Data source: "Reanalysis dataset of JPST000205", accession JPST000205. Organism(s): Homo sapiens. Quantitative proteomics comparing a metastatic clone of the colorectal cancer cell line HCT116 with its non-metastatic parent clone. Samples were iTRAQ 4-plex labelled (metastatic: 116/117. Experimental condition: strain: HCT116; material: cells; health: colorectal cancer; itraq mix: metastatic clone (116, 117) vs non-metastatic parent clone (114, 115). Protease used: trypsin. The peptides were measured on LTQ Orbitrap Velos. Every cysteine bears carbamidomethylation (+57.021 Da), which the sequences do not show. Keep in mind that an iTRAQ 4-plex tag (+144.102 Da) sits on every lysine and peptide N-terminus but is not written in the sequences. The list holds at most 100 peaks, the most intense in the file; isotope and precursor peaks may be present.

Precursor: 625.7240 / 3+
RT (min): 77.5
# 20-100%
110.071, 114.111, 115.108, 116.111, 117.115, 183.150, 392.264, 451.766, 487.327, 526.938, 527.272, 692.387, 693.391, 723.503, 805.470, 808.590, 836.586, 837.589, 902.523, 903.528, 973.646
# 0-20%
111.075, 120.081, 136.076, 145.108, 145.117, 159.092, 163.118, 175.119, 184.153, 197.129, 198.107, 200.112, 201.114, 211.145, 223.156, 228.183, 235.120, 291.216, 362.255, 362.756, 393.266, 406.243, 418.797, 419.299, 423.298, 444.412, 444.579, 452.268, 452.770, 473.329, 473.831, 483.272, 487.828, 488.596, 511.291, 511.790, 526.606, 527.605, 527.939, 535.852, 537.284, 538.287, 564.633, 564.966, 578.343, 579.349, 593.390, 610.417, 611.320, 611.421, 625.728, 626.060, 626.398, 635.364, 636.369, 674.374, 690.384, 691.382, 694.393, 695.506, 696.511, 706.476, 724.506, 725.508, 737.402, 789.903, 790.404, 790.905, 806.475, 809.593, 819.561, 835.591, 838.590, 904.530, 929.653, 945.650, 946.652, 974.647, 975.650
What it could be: {"RPVLLLHPLGGWTK": "firm, 99%"}
Molecular formula: C84[13C]6H147N23[15N]2O18
Intensity explained: 79%
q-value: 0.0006
Protein's organism: Homo sapiens
Observed mass: 1874.150 Da
Residues the ladder does not order: R1-L4
Explained peaks:
* 692.387 = y5
* 110.071 = Imm-H
* 836.586 = b6
* 183.150 = PL-CO internal
* 902.523 = y7
* 723.503 = b5
* 837.589 = b6 isotope
* 693.391 = y5 isotope
* 392.264 = y2
* 808.590 = a6
* 805.470 = y6
* 115.108 = reporter
* 114.111 = reporter
* 116.111 = reporter
* 117.115 = reporter
* 451.766 = y7 2+
* 973.646 = b7
* 487.327 = b7 2+
* 903.528 = y7 isotope
* 635.364 = y4
* 945.650 = a7
* 724.506 = b5 isotope
* 211.145 = PL internal
* 291.216 = y1
* 809.593 = a6 isotope
* 806.475 = y6 isotope
* 418.797 = b6 2+
* 974.647 = b7 isotope
* 452.268 = y7 2+ isotope
* 578.343 = y3
* 362.255 = b5 2+
* 610.417 = b4
* 511.291 = y8-H2O 2+
* 838.590 = b6 2nd isotope
* 487.828 = b7 2+ isotope
* 695.506 = a5
* 625.728 = precursor 3+
* 946.652 = a7 isotope
* 235.120 = HP internal
* 694.393 = y5 2nd isotope
* 626.060 = precursor 3+ isotope
* 706.476 = b5-NH3
* 593.390 = b4-NH3
* 419.299 = b6 2+ isotope
* 393.266 = y2 isotope
* 904.530 = y7 2nd isotope
* 636.369 = y4 isotope
* 111.075 = Imm-H isotope
* 511.790 = y8-H2O 2+ isotope
* 674.374 = y5-H2O
* 626.398 = precursor 3+ 2nd isotope
* 819.561 = b6-NH3
* 184.153 = PL-CO internal isotope
* 535.852 = b8 2+
* 696.511 = a5 isotope
* 423.298 = PVLL internal
* 975.650 = b7 2nd isotope
* 362.756 = b5 2+ isotope
* 725.508 = b5 2nd isotope
* 579.349 = y3 isotope
* 197.129 = PV internal
* 159.092 = Imm-W
* 611.421 = b4 isotope
* 452.770 = y7 2+ 2nd isotope